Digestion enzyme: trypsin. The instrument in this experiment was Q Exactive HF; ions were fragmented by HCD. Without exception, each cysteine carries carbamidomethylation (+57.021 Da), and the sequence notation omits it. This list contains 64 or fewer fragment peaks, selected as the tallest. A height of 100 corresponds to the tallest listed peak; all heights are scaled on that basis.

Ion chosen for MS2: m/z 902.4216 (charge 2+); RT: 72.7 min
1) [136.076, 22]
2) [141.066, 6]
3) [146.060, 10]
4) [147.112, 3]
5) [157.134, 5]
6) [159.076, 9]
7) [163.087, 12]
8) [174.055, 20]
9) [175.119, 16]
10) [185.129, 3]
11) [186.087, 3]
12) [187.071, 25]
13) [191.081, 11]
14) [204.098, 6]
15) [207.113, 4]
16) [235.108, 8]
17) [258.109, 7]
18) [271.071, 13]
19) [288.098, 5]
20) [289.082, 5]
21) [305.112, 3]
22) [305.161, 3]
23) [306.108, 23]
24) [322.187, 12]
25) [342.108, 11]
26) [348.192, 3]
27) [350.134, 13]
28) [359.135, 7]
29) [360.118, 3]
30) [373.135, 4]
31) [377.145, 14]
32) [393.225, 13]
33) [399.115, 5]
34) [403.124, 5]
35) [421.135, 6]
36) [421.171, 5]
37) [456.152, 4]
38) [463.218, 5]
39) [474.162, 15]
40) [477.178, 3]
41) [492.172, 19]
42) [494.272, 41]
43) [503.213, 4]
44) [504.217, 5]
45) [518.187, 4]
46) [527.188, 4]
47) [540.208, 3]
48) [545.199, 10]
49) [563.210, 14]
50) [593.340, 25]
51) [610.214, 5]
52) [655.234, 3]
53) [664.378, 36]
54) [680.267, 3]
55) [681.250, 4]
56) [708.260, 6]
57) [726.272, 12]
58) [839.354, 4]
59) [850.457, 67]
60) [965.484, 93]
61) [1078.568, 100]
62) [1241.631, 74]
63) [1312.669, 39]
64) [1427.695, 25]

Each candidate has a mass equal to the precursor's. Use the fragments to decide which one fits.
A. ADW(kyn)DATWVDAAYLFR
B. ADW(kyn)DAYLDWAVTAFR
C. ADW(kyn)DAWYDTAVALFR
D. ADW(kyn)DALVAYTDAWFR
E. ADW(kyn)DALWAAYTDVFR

Final answer: B, ADW(kyn)DAYLDWAVTAFR. Series b and y, matched ions: 9 for A, 18 for B, 9 for C, 9 for D and 9 for E.

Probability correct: 90%
Ions assigned: 136.076 is immonium Y, 159.076 is a2, 175.119 is y1, 187.071 is b2, 207.113 is int. AY-CO, 235.108 is int. AY, 305.161 is y2-NH3, 306.108 is int. DW(kyn), 322.187 is y2, 348.192 is int. AYL, 350.134 is int. DAY, 359.135 is b3-H2O, 377.145 is b3, 393.225 is y3, 421.135 is int. DW(kyn)D, 463.218 is int. DAYL, 474.162 is b4-H2O, 492.172 is b4, 494.272 is y4, 540.208 is int. W(kyn)DAY, 545.199 is b5-H2O, 563.210 is b5, 593.340 is y5, 664.378 is y6, 708.260 is b6-H2O, 726.272 is b6, 839.354 is b7, 850.457 is y7, 965.484 is y8, 1078.568 is y9, 1241.631 is y10, 1312.669 is y11, 1427.695 is y12